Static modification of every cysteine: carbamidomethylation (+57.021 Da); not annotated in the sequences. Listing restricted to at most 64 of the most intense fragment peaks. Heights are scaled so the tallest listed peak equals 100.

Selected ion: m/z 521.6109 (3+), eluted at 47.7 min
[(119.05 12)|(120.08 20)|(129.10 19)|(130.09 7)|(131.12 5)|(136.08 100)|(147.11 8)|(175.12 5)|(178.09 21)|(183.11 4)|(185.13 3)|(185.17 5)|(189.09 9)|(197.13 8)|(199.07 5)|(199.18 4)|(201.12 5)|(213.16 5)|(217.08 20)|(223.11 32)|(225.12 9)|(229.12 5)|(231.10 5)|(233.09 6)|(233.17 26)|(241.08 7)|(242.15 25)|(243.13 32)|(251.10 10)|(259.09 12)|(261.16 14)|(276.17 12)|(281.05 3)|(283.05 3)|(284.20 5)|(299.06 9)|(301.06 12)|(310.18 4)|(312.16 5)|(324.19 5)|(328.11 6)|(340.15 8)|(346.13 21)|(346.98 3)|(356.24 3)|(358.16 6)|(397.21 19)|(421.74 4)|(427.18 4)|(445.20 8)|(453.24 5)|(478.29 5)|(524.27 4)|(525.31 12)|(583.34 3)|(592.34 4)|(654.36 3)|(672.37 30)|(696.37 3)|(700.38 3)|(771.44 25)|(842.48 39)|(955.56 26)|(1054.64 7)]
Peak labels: 120.08 = immonium F | 129.10 = y1-H2O | 130.09 = y1-NH3 | 136.08 = immonium Y | 147.11 = y1 | 185.13 = LA internal | 185.17 = VL-CO internal | 189.09 = SE-CO internal | 199.07 = SE-H2O internal | 201.12 = EV-CO internal | 213.16 = VL internal | 217.08 = SE internal | 223.11 = a2 | 229.12 = EV internal | 231.10 = EE-CO internal | 233.09 = b2-H2O | 241.08 = EE-H2O internal | 251.10 = b2 | 259.09 = EE internal | 276.17 = FK internal | 284.20 = VLA internal | 310.18 = y2 | 328.11 = SEE-H2O internal | 340.15 = EEV-H2O internal | 346.13 = SEE internal | 358.16 = EEV internal | 397.21 = y3 | 421.74 = y7²⁺ | 445.20 = SEEV internal | 478.29 = y8²⁺ | 525.31 = y4 | 583.34 = y10-H2O²⁺ | 592.34 = y10²⁺ | 654.36 = y5-H2O | 672.37 = y5 | 700.38 = y12²⁺ | 771.44 = y6 | 842.48 = y7 | 955.56 = y8 | 1054.64 = y9
Proposed sequence: YSEEVLAVFKSYK (confidence 99%)
Modified residues: none
Elemental formula: C74H111N15O22
Precursor mass error: +5.2 ppm
Intensity explained: 70%
Backbone bonds with an ion: 12 of 12
Neutral mass: 1561.811 Da
Residues the ladder does not order: none

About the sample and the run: organism=Homo sapiens. The proteins underwent trypsin digestion. Fragmentation | HCD.